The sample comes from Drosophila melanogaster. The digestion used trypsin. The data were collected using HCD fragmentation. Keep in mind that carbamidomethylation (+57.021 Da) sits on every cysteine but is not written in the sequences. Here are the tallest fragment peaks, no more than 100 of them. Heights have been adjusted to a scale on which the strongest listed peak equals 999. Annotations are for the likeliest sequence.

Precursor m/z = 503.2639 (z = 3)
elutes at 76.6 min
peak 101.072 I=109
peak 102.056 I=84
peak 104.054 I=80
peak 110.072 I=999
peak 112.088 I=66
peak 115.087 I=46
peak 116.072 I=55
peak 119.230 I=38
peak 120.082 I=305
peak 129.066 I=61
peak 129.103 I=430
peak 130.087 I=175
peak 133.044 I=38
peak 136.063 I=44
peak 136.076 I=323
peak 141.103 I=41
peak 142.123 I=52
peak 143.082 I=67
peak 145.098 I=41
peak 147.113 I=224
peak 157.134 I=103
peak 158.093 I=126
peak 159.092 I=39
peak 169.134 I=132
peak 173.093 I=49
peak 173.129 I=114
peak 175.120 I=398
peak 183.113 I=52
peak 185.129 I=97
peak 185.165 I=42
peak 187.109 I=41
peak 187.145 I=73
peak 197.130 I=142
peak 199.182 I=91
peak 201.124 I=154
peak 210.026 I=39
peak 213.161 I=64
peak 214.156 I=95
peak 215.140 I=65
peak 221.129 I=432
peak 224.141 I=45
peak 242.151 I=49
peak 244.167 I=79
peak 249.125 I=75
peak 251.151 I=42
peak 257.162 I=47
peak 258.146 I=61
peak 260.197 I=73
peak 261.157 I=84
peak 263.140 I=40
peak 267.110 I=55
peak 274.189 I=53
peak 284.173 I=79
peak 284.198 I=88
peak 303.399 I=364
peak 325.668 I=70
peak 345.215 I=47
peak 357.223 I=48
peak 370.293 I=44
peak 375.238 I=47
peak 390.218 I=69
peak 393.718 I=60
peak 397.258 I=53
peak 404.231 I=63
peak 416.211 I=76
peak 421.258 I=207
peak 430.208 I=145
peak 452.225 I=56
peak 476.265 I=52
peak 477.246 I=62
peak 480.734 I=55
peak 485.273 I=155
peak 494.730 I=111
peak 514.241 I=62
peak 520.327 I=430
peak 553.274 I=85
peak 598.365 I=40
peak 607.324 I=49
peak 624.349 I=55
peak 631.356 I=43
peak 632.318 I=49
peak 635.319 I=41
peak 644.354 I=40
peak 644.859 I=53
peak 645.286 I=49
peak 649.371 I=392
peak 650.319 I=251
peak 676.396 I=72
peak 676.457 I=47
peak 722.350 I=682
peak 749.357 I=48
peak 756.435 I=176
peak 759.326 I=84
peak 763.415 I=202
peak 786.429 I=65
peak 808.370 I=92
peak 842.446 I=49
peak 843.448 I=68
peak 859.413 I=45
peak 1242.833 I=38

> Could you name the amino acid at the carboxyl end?
R, that is, arginine.

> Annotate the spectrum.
{"y1 +R": 175.120, "y2 +V": 274.189, "y3 +F": 421.258, "y4 +V": 520.327, "y5 +E": 649.371, "y6 +H": 786.429, "y6++": 393.718, "b3 +RSL": 357.223, "b5 +YS": 607.324, "b6 +D": 722.350, "b7 +H": 859.413, "b7++": 430.208, "b8++ +E": 494.730, "y1-NH3": 158.093, "y2-NH3": 257.162, "y3-NH3": 404.231, "y5-H2O": 631.356, "imm E": 102.056, "imm H": 110.072, "imm R-NH3": 112.088, "imm F": 120.082, "imm Y": 136.076}

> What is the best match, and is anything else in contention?
RSLYSDHEVFVR, 99%